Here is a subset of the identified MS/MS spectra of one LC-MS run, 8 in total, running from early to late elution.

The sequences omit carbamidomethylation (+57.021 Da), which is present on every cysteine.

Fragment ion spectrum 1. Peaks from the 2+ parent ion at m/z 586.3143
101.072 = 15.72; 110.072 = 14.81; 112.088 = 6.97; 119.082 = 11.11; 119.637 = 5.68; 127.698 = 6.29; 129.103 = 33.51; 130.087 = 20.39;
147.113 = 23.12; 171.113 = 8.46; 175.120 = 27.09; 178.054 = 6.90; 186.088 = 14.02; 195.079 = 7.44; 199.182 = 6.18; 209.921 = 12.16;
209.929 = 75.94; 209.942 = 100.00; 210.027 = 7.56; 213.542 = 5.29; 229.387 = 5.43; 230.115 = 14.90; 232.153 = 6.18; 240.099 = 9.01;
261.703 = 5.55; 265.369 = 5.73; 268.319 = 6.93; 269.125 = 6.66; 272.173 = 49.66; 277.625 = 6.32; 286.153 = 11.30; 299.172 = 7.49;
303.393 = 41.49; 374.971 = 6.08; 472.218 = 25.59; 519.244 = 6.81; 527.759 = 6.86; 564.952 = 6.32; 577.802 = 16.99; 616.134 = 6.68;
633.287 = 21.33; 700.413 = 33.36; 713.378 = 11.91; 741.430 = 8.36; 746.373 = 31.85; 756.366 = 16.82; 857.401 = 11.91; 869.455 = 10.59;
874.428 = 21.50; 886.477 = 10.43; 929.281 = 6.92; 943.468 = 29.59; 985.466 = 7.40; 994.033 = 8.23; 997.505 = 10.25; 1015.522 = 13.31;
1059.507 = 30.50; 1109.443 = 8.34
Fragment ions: y1 +R (175.120), y7 (700.413), y9 +AD (886.477), y10 +E (1015.522), b2 +RE (286.153), b4 +AD (472.218), b8 (756.366), b9 +I (869.455), b10 +Q (997.505), b2-NH3 (269.125), prec-NH3^2 (577.802), imm Q (101.072), imm R-NH3 (112.088)
Ranking:
1) READAAAAIQR, secure, 99%
Chemical formula: C47H82N18O17
Theoretical neutral mass: 1170.6105 Da
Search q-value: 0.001
Organism: Drosophila melanogaster
Neutral mass: 1170.614 Da
Stretches of unproven order: A3-D4

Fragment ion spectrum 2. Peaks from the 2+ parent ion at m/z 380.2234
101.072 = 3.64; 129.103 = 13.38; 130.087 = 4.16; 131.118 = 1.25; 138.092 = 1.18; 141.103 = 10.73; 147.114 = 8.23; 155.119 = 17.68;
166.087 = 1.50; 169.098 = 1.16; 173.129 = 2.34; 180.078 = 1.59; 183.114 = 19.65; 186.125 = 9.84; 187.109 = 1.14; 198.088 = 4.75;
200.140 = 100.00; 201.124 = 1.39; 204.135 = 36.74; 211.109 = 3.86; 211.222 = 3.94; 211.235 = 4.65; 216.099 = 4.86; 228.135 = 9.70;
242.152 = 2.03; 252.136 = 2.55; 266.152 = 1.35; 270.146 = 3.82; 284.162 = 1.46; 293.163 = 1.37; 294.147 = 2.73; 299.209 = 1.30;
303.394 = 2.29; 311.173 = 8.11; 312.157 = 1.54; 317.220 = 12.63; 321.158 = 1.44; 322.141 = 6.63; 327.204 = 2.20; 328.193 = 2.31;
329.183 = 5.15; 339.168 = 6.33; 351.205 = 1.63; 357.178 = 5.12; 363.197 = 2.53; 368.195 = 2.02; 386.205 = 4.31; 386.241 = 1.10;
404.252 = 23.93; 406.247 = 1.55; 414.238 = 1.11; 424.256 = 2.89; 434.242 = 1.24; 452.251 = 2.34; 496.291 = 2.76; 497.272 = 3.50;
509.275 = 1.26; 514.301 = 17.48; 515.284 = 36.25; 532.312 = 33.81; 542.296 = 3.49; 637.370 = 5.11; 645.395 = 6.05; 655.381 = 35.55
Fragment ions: y1 +K (147.114), y2 +G (204.135), y3 +I (317.220), y4 +S (404.252), y5 +Q (532.312), y6 +I (645.395), b2 +NI (228.135), y1-H2O (129.103), y1-NH3 (130.087), y2-H2O (186.125), y2-NH3 (187.109), y3-H2O (299.209), y4-H2O (386.241), y5-H2O (514.301), y5-NH3 (515.284), b2-NH3 (211.109), b3-NH3 (339.168), a2 (200.140), SI-CO internal (173.129), SI-H2O internal (183.114), QS-H2O internal (198.088), SI internal (201.124), QS internal (216.099), IQ internal (242.152), IQS-H2O internal (311.173), IQS internal (329.183), QSIG internal (386.205), imm Q (101.072)
Ranking:
1) NIQSIGK, secure, 99%
Chemical formula: C32H58N10O11
Theoretical neutral mass: 758.4287 Da
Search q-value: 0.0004
Organism: Drosophila melanogaster
Neutral mass: 758.432 Da
Stretches of unproven order: none

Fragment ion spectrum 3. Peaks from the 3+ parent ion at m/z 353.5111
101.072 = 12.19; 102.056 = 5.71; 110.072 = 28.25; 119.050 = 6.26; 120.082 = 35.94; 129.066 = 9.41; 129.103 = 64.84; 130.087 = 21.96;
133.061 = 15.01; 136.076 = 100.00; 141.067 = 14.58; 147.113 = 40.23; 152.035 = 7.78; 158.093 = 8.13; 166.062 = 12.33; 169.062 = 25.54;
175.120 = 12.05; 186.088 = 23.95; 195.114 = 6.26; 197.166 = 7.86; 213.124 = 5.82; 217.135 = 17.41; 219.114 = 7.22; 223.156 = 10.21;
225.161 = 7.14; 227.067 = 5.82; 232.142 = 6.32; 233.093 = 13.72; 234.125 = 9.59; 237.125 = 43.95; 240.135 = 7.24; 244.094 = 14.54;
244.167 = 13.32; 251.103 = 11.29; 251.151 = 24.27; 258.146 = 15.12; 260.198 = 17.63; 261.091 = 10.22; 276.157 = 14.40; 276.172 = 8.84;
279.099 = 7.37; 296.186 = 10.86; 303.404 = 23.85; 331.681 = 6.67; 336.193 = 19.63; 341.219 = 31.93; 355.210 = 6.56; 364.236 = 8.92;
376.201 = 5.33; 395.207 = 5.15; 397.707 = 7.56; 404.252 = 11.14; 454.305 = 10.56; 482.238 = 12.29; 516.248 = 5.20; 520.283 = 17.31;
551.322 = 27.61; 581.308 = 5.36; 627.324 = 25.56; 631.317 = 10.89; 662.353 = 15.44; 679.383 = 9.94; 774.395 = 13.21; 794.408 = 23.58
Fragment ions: y1 +K (147.113), y2 +E (276.157), y3 +K (404.252), y4 +F (551.322), y5 +Q (679.383), y6 +D (794.408), y6^2 (397.707), y1-H2O (129.103), y1-NH3 (130.087), y2-H2O (258.146), y5-NH3 (662.353), y5-NH3^2 (331.681), a2 (237.125), imm Q (101.072), imm E (102.056), imm F (120.082), imm Y (136.076)
Ranking:
1) TYDQFKEK, secure, 99%
Chemical formula: C48H71N11O16
Theoretical neutral mass: 1057.5080 Da
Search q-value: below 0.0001
Organism: Drosophila melanogaster
Neutral mass: 1057.511 Da
Stretches of unproven order: T1-Y2

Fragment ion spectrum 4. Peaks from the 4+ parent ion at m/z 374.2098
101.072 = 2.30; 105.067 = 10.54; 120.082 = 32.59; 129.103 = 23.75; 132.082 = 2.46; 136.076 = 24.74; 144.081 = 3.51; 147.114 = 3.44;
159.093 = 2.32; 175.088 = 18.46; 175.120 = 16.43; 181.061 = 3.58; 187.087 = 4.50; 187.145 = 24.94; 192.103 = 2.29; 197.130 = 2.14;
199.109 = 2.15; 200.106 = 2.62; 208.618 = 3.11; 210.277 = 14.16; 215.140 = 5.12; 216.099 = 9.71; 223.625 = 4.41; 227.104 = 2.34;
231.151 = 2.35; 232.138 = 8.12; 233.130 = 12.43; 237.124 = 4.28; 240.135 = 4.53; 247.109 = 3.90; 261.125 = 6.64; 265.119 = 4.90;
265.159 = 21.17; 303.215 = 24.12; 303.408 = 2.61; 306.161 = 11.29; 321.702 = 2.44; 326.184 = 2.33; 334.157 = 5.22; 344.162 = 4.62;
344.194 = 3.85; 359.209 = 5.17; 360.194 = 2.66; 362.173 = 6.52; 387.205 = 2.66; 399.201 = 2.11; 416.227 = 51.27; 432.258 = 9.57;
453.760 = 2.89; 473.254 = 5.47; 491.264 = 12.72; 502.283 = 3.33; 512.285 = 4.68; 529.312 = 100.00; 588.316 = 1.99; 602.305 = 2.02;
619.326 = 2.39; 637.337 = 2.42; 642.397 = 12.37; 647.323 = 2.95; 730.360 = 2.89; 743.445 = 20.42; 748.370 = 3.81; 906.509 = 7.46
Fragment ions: y1 +R (175.120), y2 +K (303.215), y3 +E (432.258), y4 +P (529.312), y4^2 (265.159), y5 +I (642.397), y5^2 (321.702), y6 +T (743.445), y7 +Y (906.509), y7^2 (453.760), y8^2 +P (502.283), b2 +SQ (216.099), b3 +K (344.194), b4 +F (491.264), b5 +P (588.316), y4-NH3 (512.285), b3-H2O (326.184), b4-H2O (473.254), TI-CO internal (187.145), TI-H2O internal (197.130), PE-CO internal (199.109), TI internal (215.140), PE internal (227.104), PY-CO internal (233.130), YT-CO internal (237.124), YT-H2O internal (247.109), PY internal (261.125), YT internal (265.119), PYT-H2O internal (344.162), PYT internal (362.173), imm Q (101.072), imm F (120.082), imm Y (136.076)
Ranking:
1) SQKFPYTIPEKR, secure, 99%
Chemical formula: C69H108N18O19
Theoretical neutral mass: 1492.8038 Da
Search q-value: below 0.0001
Organism: Drosophila melanogaster
Neutral mass: 1492.810 Da
Stretches of unproven order: S1-Q2

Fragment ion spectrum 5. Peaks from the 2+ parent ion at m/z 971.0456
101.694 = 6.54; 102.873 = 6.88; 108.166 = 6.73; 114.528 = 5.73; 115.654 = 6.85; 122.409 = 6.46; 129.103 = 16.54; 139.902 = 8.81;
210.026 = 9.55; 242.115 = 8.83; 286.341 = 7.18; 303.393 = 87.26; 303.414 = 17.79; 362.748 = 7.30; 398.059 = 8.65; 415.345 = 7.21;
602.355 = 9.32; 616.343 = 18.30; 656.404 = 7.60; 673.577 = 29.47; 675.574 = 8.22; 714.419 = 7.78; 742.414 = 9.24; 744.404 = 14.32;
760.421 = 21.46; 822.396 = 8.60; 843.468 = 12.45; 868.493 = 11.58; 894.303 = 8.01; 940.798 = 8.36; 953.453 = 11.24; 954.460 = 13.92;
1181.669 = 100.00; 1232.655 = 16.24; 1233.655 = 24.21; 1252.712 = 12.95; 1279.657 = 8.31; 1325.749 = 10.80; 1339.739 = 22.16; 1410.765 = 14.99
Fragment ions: y6 (616.343), y7 +Q (744.404), y8 +V (843.468), y11 +PQL (1181.669), y12 +A (1252.712), y13 +S (1339.739), y14 +A (1410.765), b6 (602.355), b8 +SA (760.421), b13 (1325.749), b8-H2O (742.414)
Ranking:
1) KVTTTASAPQLVQPVASSR, probable, 90%
Chemical formula: C83H145N25O28
Theoretical neutral mass: 1940.0691 Da
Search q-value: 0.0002
Organism: Drosophila melanogaster
Neutral mass: 1940.077 Da
Stretches of unproven order: K1-T5, P9-L11, P14-R19

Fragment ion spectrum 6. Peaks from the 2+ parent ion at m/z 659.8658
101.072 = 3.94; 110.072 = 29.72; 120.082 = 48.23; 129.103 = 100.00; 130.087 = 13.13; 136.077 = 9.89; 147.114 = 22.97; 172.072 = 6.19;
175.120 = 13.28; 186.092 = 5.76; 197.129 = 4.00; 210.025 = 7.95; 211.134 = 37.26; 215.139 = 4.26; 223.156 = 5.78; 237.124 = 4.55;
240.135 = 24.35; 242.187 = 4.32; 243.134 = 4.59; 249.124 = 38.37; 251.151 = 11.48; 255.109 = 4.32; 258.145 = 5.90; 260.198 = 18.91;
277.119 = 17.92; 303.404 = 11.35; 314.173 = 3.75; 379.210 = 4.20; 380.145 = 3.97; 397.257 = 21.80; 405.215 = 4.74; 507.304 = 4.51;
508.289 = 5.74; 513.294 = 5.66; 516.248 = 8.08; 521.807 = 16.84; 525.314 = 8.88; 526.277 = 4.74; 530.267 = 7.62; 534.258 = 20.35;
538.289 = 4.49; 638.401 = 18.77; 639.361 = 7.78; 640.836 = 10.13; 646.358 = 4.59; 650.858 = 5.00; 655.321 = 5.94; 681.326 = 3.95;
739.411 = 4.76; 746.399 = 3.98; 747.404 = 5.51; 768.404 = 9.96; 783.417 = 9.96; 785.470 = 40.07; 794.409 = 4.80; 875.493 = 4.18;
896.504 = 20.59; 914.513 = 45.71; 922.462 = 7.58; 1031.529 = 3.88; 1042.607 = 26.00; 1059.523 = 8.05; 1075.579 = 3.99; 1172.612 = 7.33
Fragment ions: y1 +K (147.114), y2 +I (260.198), y3 +H (397.257), y4 +Q (525.314), y5 +L (638.401), y6 +F (785.470), y7 +E (914.513), y8 +K (1042.607), y8^2 (521.807), b2 +FE (277.119), b3 +K (405.215), b4 +E (534.258), b5 +F (681.326), b6 +L (794.409), b7 +Q (922.462), b8 +H (1059.523), b8^2 (530.267), b9 +I (1172.612), y1-H2O (129.103), y1-NH3 (130.087), y2-H2O (242.187), y4-H2O (507.304), y4-NH3 (508.289), y7-H2O (896.504), y8-NH3^2 (513.294), b4-H2O (516.248), a2 (249.124), a8 (1031.529), prec-H2O^2 (650.858), HI-CO internal (223.156), EK-H2O internal (240.135), HI internal (251.151), EK internal (258.145), LQH internal (379.210), FLQH internal (526.277), imm Q (101.072), imm H (110.072), imm F (120.082)
Ranking:
1) FEKEFLQHIK, secure, 99%
Chemical formula: C63H95N15O16
Theoretical neutral mass: 1317.7081 Da
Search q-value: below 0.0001
Organism: Drosophila melanogaster
Neutral mass: 1317.717 Da
Stretches of unproven order: F1-E2

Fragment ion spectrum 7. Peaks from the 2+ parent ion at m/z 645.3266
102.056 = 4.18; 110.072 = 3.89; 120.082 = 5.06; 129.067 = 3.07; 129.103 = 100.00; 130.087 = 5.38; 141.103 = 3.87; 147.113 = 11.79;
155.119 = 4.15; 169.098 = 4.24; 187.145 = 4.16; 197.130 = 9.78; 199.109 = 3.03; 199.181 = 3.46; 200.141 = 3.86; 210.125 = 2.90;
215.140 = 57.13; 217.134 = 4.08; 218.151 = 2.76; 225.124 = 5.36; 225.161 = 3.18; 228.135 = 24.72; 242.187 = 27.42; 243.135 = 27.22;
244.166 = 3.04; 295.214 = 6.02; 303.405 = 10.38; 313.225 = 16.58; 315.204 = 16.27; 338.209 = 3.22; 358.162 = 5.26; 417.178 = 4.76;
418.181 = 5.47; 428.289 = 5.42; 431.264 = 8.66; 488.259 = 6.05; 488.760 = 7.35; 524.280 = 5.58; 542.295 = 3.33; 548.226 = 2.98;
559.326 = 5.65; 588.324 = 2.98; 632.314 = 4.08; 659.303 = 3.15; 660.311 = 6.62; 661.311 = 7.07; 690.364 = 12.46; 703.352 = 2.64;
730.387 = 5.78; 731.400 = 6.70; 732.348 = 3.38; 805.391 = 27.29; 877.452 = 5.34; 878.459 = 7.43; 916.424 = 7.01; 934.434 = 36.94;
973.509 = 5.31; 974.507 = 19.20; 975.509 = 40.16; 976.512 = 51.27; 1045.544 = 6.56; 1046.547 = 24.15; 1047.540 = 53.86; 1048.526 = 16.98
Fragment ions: y1 +K (147.113), y4 +NGI (431.264), y5 +Q (559.326), y6 +M (690.364), y7 +D (805.391), y8 +E (934.434), b2 +EI (243.135), y1-H2O (129.103), y1-NH3 (130.087), y2-H2O (242.187), y5-NH3 (542.295), y8-H2O (916.424), b2-H2O (225.124), b3-H2O (338.209), a1 (102.056), a2 (215.140), IED internal (358.162)
Ranking:
1) EIIEDMQNGIK, secure, 99%
Chemical formula: C54H92N14O20S
Theoretical neutral mass: 1288.6333 Da
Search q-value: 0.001
Organism: Drosophila melanogaster
Neutral mass: 1288.639 Da
Stretches of unproven order: E1-I2, N8-I10

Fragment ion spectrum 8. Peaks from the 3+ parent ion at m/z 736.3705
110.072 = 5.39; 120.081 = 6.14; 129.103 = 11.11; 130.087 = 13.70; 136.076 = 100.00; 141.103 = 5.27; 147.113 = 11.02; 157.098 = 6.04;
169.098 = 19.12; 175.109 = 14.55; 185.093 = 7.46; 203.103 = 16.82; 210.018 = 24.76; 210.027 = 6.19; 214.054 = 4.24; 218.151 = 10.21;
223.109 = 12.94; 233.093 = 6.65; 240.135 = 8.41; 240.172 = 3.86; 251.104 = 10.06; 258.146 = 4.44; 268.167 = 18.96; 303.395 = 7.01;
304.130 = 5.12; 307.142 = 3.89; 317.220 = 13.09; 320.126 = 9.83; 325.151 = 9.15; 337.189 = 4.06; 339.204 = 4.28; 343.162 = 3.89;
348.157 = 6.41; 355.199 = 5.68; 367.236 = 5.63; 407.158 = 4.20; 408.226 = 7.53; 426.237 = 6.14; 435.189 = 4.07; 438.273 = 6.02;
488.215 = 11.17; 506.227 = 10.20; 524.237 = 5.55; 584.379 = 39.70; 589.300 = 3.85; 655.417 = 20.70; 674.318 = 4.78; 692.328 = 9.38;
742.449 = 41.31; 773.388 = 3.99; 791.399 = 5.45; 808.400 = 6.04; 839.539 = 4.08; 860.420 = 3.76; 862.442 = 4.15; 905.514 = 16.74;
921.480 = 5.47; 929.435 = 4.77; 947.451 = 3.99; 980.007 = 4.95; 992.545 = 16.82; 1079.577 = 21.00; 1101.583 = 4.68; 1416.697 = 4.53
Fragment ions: y1 +K (147.113), y2 +A (218.151), y3 +V (317.220), y6 +PAV (584.379), y7 +A (655.417), y8 +S (742.449), y9 +Y (905.514), y10 +S (992.545), y11 +S (1079.577), y14 +SSY (1416.697), y19^2 (921.480), b2 +TT (203.103), b5 +YSA (524.237), b7 +PA (692.328), b8 +V (791.399), y1-H2O (129.103), y1-NH3 (130.087), b2-H2O (185.093), b3-H2O (348.157), b4-H2O (435.189), b5-H2O (506.227), b7-H2O (674.318), b8-H2O (773.388), b9-H2O (860.420), b10-H2O (947.451), a2 (175.109), AP-CO internal (141.103), AP internal (169.098), YS-CO internal (223.109), YS-H2O internal (233.093), APA internal (240.135), YS internal (251.104), AVS internal (258.146), PAV internal (268.167), APAV internal (339.204), PAVS internal (355.199), PAVV internal (367.236), PAVVA internal (438.273), imm Y (136.076)
Ranking:
1) TTYSAPAVSSYSSYSAPAVVAK, secure, 99%
Chemical formula: C99H151N23O34
Theoretical neutral mass: 2206.0794 Da
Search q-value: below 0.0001
Organism: Drosophila melanogaster
Neutral mass: 2206.090 Da
Stretches of unproven order: S4-A5, P6-A7, S9-Y11, P17-V19

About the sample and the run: Species sampled: Drosophila melanogaster. Proteins were subjected to digestion with trypsin. MS/MS fragmentation: HCD.